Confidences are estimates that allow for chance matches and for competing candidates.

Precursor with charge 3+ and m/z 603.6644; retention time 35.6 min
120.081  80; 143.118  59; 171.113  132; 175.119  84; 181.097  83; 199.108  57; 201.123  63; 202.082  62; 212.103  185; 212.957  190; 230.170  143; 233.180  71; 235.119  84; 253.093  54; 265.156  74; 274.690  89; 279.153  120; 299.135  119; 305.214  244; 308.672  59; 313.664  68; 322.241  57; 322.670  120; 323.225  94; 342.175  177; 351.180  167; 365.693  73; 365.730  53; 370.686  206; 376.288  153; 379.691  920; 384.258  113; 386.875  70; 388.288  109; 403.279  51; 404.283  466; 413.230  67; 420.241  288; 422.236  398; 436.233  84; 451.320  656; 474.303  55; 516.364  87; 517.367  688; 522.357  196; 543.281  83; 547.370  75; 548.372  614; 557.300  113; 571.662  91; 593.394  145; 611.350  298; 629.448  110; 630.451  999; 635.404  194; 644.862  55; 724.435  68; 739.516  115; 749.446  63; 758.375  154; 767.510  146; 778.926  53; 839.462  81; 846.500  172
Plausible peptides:
- (+304.21)-DHSGGIVDIC(+57.02)K(+304.21) (0.99)
Mods: a TMTpro tag on the N-terminus, carbamidomethylation on C10 and a TMTpro tag on K11; Monoisotopic mass: 1807.9748 Da; Precursor mass error: -1.9 ppm; Intensity explained: 35%; Protein: Endoribonuclease LACTB2 (Lactb2, Q561R9); Residues whose order the peaks leave open: none
Labelled peaks:
mz,ion
202.082,int. SGG
279.153,b(2)++
305.214,cleaved tag
313.664,b(3)-H2O++
322.670,b(3)++
342.175,b(4)-H2O++
351.180,b(4)++
370.686,b(5)-H2O++
379.691,b(5)++
420.241,b(1)
436.233,b(6)++
451.320,y(1)
543.281,b(8)++
557.300,b(2)
611.350,y(2)
724.435,y(3)
758.375,b(5)
839.462,y(4)
Further peaks fit a co-eluting peptide: (+304.21)-VILHPTPNSPK(+304.21)/3 at m/z 604.37, with b(2) 517.367, y(2) 548.372, b(3) 630.451, y(3) 635.404, y(4) 749.446, b(4) 767.510, y(5) 846.500

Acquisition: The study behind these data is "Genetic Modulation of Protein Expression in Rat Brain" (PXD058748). The sample was prepared from Rattus norvegicus. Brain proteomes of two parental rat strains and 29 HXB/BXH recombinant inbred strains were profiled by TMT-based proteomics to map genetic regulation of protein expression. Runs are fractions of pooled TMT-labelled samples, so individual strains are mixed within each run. Conditions of this sample: material: whole brain. The peptides result from digestion with trypsin. Fragmentation: HCD; instrument: Orbitrap Fusion.